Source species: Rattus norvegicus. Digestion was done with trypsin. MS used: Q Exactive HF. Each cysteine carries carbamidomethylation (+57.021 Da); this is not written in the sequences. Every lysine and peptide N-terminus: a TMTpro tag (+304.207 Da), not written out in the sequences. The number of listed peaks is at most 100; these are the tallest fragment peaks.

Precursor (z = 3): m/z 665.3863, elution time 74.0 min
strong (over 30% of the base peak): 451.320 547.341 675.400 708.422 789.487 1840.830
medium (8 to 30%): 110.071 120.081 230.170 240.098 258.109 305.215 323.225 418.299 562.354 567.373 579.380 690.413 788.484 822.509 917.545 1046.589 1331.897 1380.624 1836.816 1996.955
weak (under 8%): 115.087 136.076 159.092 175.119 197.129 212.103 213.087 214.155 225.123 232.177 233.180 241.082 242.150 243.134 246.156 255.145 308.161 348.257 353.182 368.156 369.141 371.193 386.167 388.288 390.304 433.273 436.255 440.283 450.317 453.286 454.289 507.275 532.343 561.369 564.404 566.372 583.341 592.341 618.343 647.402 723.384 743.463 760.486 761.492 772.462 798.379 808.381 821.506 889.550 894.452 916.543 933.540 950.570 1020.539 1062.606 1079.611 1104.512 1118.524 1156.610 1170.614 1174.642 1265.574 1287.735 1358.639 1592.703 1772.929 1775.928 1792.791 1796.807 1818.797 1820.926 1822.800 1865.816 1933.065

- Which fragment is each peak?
  y1 +K: 451.320
y2 +Q: 579.380
y3 +E: 708.422
y4 +L: 821.506
b1 +I: 418.299
b2 +E: 547.341
b3 +Q: 675.400
b4 +L: 788.484
b5 +Q: 916.543
y2-H2O: 561.369
y2-NH3: 562.354
y3-H2O: 690.413
b7-NH3: 1156.610
a1: 390.304
a3: 647.402
a4: 760.486
internal EQL-H2O: 353.182
internal QEQ-H2O: 368.156
internal EQL: 371.193
internal QEQ: 386.167
intact tag: 305.215

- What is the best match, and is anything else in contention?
  IEQLQEQLEQK, probability 99%